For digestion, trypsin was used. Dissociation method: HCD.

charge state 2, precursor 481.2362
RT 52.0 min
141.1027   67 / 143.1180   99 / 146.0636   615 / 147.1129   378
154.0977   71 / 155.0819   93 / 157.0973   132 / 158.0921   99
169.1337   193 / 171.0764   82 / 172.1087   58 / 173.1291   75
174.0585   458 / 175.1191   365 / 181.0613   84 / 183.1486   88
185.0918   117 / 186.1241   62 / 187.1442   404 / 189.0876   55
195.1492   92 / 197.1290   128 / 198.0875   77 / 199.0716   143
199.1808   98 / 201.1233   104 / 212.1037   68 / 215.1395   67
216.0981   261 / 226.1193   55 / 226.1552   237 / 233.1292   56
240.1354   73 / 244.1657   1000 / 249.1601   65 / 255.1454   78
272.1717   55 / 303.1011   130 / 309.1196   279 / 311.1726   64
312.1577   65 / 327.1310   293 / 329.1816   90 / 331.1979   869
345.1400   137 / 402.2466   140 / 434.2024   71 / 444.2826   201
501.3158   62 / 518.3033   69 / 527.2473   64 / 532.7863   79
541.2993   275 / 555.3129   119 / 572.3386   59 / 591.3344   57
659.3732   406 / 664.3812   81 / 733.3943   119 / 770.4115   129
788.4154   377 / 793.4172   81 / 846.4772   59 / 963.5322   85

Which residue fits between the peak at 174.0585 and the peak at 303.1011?
The gap comes to 129.0426. The residue that fits is glutamate (E), residue mass 129.0426.

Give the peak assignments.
{"147.1129": "y1", "244.1657": "y2", "331.1979": "y3", "444.2826": "y4", "572.3386": "y5", "659.3732": "y6", "788.4154": "y7", "174.0585": "b1", "303.1011": "b2", "226.1552": "y2-H2O", "555.3129": "y5-NH3", "770.4115": "y7-H2O", "146.0636": "a1", "157.0973": "SP-CO internal", "173.1291": "IS-CO internal", "185.0918": "SP internal", "198.0875": "SQ-H2O internal", "201.1233": "IS internal", "216.0981": "SQ internal", "311.1726": "SQI-H2O internal", "327.1310": "ESQ-H2O internal", "329.1816": "SQI internal", "345.1400": "ESQ internal"}

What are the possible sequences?
(+42.01)-MESQISPK
Confidence: 99%

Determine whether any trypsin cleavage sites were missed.
It has none.

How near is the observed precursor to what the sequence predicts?
-0.8 ppm, based on a calculated m/z of 481.2366.